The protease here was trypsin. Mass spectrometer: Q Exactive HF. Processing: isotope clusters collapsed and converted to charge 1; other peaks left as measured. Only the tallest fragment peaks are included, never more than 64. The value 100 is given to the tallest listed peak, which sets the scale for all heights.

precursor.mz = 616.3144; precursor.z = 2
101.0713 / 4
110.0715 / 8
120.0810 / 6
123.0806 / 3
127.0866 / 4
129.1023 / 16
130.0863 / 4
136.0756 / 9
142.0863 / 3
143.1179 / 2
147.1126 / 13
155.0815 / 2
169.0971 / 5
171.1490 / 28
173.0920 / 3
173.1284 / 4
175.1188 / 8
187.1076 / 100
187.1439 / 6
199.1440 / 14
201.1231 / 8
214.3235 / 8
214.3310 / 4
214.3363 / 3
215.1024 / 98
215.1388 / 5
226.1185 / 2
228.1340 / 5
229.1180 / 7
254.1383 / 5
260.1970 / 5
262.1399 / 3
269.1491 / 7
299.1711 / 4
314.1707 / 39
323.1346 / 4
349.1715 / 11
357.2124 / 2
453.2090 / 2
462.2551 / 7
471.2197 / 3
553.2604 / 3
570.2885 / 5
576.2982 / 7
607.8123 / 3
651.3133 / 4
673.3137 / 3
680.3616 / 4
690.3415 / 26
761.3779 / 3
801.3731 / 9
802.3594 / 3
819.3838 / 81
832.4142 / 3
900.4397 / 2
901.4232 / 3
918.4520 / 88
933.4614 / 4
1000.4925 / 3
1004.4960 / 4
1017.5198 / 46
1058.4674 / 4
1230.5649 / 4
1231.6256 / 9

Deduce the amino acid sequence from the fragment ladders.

A neutral mass of 1230.614 Da follows from the precursor at m/z 616.3144 with charge 2+.

Start at 19.018 (water plus a proton) and follow the y series from the C-terminus:
y1 147.1126: +128.0948 = K
y2 262.1399: +115.0273 = D
y3 349.1715: +87.0316 = S
y4 462.2551: +113.0836 = L/I
y5 576.2982: +114.0431 = N
y6 690.3415: +114.0433 = N
y7 819.3838: +129.0423 = E
y8 918.4520: +99.0682 = V
y9 1017.5198: +99.0678 = V
How far from the last y ion to MH+? 214.10 = a gap that may be D + V (this step gives no order)

Start at 1.007 (a proton) and follow the b series from the N-terminus:
b2 215.1024: +214.0951 = a gap that may be D + V (this step gives no order)
b3 314.1707: +99.0683 = V

That gives (214.0951 Da)VVENNLSDK; these steps do not settle the rest. L stands for leucine or isoleucine, which have the same mass.

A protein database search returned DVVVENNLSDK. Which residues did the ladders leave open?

214.0951 = DV (calculated 214.095)
Whole peptide: calculated 1230.609 Da, measured 1230.614.

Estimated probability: 99%
Annotated peaks: y1 147.11; y2 262.14; y3 349.17; y4 462.26; y5 576.30; y6 690.34; y7 819.38; y8 918.45; y9 1017.52; b2 215.10; b3 314.17; y1-H2O 129.10; y1-NH3 130.09; y6-NH3 673.31; y7-H2O 801.37; y7-NH3 802.36; y8-H2O 900.44; y8-NH3 901.42; y9-NH3 1000.49; a2 187.11; int VV-CO 171.15; int LS-CO 173.13; int VV 199.14; int LS 201.12; int NL 228.13; int VE 229.12; int ENNL 471.22